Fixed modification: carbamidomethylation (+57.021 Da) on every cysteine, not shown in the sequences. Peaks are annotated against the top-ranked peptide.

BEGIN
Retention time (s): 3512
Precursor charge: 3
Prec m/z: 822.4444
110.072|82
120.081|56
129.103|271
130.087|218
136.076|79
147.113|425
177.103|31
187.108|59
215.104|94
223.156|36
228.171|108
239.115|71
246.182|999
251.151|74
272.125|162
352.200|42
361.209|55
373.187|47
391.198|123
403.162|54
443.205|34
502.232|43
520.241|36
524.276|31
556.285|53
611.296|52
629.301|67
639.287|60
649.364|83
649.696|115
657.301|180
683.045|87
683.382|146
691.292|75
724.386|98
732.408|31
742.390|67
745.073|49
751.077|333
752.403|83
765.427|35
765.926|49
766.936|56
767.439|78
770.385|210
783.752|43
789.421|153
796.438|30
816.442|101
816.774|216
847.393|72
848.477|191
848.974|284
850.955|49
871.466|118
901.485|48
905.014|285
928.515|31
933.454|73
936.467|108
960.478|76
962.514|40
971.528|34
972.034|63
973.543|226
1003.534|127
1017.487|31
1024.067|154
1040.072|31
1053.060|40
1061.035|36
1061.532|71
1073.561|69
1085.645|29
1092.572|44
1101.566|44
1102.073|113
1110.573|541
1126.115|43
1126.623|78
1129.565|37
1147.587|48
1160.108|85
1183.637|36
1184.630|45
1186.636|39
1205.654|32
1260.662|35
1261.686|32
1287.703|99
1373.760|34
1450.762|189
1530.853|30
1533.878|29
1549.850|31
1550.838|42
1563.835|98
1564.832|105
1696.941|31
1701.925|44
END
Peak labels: {"y1 +K": 147.113, "y2 +V": 246.182, "y3 +D": 361.209, "y4 +Y": 524.276, "y6 +LS": 724.386, "y8 +PD": 936.467, "y9 +R": 1092.572, "y10 +L": 1205.654, "y13(2+) +TLI": 766.936, "y14(2+) +Y": 848.477, "y15(2+) +L": 905.014, "y16(2+) +H": 973.543, "y17(2+) +T": 1024.067, "y19(2+) +GF": 1126.115, "y19(3+)": 751.077, "y20(3+) +D": 789.421, "b2 +VD": 215.104, "b3 +G": 272.125, "b5 +FT": 520.241, "b6 +H": 657.301, "b7 +L": 770.385, "b8 +Y": 933.454, "b10 +TL": 1147.587, "b11 +I": 1260.662, "b12 +L": 1373.760, "b13(2+) +R": 765.427, "b15(2+) +PD": 871.466, "b17(2+) +LS": 971.528, "b18(2+) +Y": 1053.060, "b19(2+) +D": 1110.573, "b20(2+) +V": 1160.108, "y1-18": 129.103, "y1-17": 130.087, "y2-18": 228.171, "b5-18": 502.232, "b6-18": 639.287, "b10-18": 1129.565, "b17-18(2+)": 962.514, "b19-18(2+)": 1101.566, "a2": 187.108, "a7": 742.390, "p-18(3+)": 816.442, "p-17(3+)": 816.774, "int. HL-28": 223.156, "int. TH": 239.115, "int. HL": 251.151, "int. THL": 352.200, "int. GFTH": 443.205, "int. PDLSYD": 691.292, "immonium H": 110.072, "immonium F": 120.081, "immonium Y": 136.076, "b13(2+)+i": 765.926, "y13(2+)+i": 767.439, "y14(2+)+i": 848.974, "b17(2+)+i": 972.034, "b19-18(2+)+i": 1102.073, "y19(2+)+i": 1126.623}
Top candidate: VDGFTHLYTLILRPDLSYDVK (confidence 99%)
Formula: C115H177N27O33 | Error: +4.5 ppm | Explained intensity: 74% | Protein: Calreticulin-3 (CALR3, Q96L12) | Measured neutral mass: 2464.311 Da | Residues the ladder does not order: T9-L10, P14-D15, L16-S17

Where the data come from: The sample originates from Homo sapiens. The peptides result from digestion with trypsin. The method of fragmentation was HCD.